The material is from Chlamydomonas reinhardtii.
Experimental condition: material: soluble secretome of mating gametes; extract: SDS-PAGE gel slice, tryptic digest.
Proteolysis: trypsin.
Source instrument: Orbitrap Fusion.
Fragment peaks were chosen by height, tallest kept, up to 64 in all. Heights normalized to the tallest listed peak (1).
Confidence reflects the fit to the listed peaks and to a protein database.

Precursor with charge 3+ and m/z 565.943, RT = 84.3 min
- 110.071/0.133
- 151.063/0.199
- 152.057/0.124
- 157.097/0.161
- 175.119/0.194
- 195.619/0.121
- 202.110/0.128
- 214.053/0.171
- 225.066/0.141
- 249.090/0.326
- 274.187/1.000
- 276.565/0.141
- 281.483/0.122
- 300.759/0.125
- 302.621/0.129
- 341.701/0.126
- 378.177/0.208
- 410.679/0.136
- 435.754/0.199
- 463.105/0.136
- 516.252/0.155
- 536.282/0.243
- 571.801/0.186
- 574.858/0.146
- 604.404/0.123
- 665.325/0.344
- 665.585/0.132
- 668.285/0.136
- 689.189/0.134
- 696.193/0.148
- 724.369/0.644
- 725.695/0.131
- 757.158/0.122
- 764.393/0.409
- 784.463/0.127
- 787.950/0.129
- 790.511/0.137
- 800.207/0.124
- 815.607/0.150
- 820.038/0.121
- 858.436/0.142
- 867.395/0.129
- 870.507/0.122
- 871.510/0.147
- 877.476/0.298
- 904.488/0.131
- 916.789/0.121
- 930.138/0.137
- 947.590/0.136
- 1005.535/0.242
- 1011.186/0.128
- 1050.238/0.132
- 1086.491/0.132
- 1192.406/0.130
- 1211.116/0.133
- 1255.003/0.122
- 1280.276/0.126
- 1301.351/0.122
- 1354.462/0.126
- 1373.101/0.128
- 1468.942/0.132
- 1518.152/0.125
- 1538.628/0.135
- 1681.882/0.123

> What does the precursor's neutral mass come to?
1694.807 Da, i.e. (m/z − 1.00728) × 3.

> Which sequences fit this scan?
1. TM(+15.99)AFSHQLVEFDVR: 99%

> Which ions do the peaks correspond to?
y1 at 175.119, y2 at 274.187, y4 at 536.282, y5 at 665.325, y6 at 764.393, y7 at 877.476, y8 at 1005.535, y9^2 at 571.801, y12^2 at 724.369, b2 at 249.090, b9^2 at 516.252, Imm-H at 110.071

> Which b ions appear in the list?
b2 and b9.